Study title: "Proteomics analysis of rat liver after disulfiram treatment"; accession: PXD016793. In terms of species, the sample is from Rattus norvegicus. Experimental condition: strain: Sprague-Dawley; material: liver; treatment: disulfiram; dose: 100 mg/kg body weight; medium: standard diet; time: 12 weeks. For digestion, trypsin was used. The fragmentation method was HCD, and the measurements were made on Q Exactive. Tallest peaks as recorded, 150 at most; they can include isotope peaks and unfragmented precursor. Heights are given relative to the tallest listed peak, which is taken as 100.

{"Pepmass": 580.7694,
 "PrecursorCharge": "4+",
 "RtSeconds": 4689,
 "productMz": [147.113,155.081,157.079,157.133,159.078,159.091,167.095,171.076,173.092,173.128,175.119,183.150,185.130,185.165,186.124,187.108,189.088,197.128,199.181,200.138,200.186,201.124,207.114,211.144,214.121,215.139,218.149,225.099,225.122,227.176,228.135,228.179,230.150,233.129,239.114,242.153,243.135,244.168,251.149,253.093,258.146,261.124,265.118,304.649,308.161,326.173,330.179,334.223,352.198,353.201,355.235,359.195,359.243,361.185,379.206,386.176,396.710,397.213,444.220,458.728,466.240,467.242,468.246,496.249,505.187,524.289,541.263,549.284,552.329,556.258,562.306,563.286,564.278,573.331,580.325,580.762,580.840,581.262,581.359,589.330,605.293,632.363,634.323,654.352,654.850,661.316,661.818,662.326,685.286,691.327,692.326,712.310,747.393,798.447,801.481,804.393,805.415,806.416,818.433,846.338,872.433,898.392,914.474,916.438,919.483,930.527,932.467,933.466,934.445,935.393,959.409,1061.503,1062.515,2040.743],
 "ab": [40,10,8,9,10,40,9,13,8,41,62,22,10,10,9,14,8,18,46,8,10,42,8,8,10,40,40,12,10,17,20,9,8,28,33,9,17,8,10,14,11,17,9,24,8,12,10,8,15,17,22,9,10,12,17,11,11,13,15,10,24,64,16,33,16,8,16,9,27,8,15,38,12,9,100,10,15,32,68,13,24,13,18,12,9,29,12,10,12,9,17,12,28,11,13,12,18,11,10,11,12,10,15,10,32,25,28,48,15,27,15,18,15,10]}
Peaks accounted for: 147.113 (y1), 218.149 (y2), 167.095 (y3++), 589.330 (y5), 932.467 (y8), 1061.503 (y9), 661.316 (y11++), 242.153 (b2), 379.206 (b3), 712.310 (b6), 898.392 (b7), 200.138 (y2-H2O), 201.124 (y2-NH3), 914.474 (y8-H2O), 225.122 (b2-NH3), 159.091 (immonium W), 661.818 (y11++ isotope), 662.326 (y11++ 2nd isotope), 1062.515 (y9 isotope)
Best match: LQHDMSWTPYEDVEKQDAK, secure, 99%
Modified residues: none
Formula: C101H150N26O35S
Precursor error: +0.3 ppm
Cleavages seen: 11 of 18
Protein match: Similar to human chromosome 1 open reading frame 50 (C5h1orf50, D4A7G9)
Residues: 178-196
Organism: Rattus norvegicus